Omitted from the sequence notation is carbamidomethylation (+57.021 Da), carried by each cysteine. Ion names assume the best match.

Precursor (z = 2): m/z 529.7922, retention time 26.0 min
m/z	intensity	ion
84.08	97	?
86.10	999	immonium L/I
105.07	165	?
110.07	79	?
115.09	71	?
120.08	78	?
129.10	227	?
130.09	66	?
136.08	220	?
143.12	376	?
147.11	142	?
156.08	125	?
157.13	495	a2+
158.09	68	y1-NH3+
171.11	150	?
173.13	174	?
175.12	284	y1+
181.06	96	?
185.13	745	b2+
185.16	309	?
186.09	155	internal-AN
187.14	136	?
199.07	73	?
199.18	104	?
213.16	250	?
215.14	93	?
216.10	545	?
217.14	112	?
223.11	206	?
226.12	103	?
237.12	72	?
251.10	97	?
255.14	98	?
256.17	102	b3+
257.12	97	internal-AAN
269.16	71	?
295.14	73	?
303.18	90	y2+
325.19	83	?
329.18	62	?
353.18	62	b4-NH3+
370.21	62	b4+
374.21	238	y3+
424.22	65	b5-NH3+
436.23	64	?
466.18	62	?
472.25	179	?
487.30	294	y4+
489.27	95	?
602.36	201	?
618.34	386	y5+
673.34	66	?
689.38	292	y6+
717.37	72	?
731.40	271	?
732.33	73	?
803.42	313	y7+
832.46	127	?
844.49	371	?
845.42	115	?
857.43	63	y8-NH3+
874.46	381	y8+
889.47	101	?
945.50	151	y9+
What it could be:
1. LAANAMLAQR (confidence 99%)
Error: -0.4 ppm
Explained intensity: 46%
Organism: Psylliodes chrysocephalus

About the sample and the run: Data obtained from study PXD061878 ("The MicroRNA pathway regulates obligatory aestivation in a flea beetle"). Sample from Psylliodes chrysocephalus. Whole bodies of four females pooled, urea/thiourea extraction, chloroform/methanol precipitation, trypsin digestion in RapiGest, C18 StageTip cleanup; nano-LC reversed phase on Q Exactive HF, data-dependent top-10 HCD, label-free quantification in MaxQuant. Sample details: material: whole body, adult females (pool of 4). The peptides come from proteins digested with trypsin. Spectra were acquired by HCD fragmentation.